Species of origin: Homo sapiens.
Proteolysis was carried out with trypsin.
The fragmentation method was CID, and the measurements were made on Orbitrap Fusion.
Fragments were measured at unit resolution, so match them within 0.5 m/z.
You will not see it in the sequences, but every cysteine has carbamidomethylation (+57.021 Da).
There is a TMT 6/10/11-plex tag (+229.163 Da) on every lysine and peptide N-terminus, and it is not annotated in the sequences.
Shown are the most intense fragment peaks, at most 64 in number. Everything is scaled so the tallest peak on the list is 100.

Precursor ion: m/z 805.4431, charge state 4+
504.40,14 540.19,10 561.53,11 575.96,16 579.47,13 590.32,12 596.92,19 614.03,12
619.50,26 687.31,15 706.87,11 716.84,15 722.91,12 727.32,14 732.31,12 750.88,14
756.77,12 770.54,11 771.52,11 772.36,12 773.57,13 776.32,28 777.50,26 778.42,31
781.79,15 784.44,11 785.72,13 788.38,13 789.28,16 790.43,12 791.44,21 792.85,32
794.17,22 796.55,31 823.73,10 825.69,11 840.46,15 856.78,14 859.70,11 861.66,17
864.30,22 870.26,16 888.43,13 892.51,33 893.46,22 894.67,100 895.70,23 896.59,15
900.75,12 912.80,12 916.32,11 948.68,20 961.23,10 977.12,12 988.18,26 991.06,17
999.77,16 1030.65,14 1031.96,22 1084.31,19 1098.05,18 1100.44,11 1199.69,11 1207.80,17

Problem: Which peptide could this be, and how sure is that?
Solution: {"LDNTVVGQTSWKPISNQSWDQK": "98%"}

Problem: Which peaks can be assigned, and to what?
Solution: 504.40 -> y2, 619.50 -> y3, 892.51 -> y5, 988.18 -> y12^2, 772.36 -> b5, 894.67 -> b12^2, 999.77 -> b14^2, 1100.44 -> b16^2, 1207.80 -> b18^2, 893.46 -> y5 13C

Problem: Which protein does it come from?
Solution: Serine/threonine-protein kinase N2 (PKN2, Q16513), residues 399 to 420.

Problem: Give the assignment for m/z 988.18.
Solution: The signal at m/z 988.18 corresponds to y12^2, namely the last 12 residues (WKPISNQSWDQK), charge 2+.

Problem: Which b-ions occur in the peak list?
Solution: b5, b12, b14, b16 and b18.